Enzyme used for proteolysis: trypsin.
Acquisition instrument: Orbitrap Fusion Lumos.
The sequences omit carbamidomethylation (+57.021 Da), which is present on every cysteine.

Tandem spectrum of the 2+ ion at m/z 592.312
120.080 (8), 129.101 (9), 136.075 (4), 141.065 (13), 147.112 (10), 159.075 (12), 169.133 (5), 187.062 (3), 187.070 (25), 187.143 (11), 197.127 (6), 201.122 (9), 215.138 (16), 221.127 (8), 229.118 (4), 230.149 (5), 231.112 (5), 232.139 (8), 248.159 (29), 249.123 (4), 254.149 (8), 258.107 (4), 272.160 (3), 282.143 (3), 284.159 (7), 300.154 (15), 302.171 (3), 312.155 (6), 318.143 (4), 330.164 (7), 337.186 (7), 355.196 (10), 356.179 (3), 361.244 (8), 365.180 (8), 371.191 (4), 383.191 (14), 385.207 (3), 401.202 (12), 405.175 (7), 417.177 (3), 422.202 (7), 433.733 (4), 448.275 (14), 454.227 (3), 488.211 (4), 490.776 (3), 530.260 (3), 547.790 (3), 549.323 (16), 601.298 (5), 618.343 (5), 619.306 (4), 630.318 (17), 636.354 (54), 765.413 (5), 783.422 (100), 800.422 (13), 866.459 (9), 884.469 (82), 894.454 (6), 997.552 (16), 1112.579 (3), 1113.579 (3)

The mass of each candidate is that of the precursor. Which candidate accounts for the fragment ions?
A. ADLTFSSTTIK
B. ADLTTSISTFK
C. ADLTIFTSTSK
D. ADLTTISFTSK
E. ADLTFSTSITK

(E)
How many b and y ions match? 11 for A, 8 for B, 8 for C, 8 for D and 13 for E.

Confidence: 99%
Peak annotations: imm F (120.08), y1-H2O (129.10), y1 (147.11), a2 (159.08), b2 (187.07), internal LT-CO (187.14), internal LT-H2O (197.13), internal SI (201.12), internal LT (215.14), internal TF-CO (221.13), internal DL (229.12), y2-H2O (230.15), internal TF-H2O (231.11), y2 (248.16), internal TF (249.12), a3 (272.16), b3-H2O (282.14), internal TSI-H2O (284.16), b3 (300.15), internal TSI (302.17), internal DLT-H2O (312.16), internal DLT (330.16), y3 (361.24), b4-H2O (383.19), b4 (401.20), y8-H2O++ (433.73), y4 (448.28), b5-H2O (530.26), y10-H2O++ (547.79), y5 (549.32), y6-H2O (618.34), y6 (636.35), y7-H2O (765.41), y7 (783.42), y8-H2O (866.46), y8 (884.47), y9 (997.55), y10 (1112.58), y10 13C (1113.58)